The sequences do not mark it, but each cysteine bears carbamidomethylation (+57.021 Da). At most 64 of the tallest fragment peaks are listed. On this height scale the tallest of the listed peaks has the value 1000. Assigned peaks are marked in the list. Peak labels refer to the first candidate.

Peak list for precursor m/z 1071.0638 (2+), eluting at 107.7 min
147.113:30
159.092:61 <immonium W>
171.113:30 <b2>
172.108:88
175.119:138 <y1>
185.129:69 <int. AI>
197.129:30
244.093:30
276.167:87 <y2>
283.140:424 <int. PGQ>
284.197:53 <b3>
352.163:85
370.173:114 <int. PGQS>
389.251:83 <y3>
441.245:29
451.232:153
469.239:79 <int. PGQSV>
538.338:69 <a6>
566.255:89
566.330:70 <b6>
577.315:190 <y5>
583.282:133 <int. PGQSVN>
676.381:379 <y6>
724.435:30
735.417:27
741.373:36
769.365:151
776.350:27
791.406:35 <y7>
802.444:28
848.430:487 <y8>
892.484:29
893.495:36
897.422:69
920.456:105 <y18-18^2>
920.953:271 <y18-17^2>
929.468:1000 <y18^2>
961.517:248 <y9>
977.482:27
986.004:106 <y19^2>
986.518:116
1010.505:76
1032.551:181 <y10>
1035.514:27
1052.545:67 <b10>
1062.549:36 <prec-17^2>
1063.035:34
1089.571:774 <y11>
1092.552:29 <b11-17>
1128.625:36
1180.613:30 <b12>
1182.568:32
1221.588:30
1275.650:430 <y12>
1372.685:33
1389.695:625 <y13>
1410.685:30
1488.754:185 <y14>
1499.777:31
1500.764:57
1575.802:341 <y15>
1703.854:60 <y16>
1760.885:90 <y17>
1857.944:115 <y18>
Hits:
1) LGLPGQSVNWGAIGDVGMLTR	99%
PTMs: none
Calculated mass: 2140.1099 Da
Error: +1.5 ppm
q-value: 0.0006
Protein match: SDR family NAD(P)-dependent oxidoreductase (F7D13_12040, A0ABX6EIU5)
Position in protein: 1935-1955
Neutral mass: 2140.113 Da
Order not shown by the fragments: L1-G2, G17-M18

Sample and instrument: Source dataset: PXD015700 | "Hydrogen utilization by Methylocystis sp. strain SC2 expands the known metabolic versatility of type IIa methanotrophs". The sample material stems from Methylocystis hydrogenophila. Sample conditions: strain: SC2; material: cells. Protease used: trypsin. The data come from Q Exactive.